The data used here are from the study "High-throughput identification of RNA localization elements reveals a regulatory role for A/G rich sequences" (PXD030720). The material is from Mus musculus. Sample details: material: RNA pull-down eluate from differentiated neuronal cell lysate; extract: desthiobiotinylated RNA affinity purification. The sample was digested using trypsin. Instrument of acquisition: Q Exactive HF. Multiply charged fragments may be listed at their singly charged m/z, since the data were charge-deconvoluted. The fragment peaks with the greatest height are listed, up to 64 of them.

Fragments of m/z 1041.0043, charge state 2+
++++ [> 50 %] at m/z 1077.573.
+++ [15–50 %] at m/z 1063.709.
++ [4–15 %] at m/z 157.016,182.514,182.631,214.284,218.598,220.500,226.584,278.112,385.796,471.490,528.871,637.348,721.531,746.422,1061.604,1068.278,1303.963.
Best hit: YNANTDPLDPSFPVEFVR
Posterior probability: 0.60
Measured neutral mass: 2079.994 Da
Fragment matches: {"b2": 278.112, "y6": 746.422, "y9": 1077.573}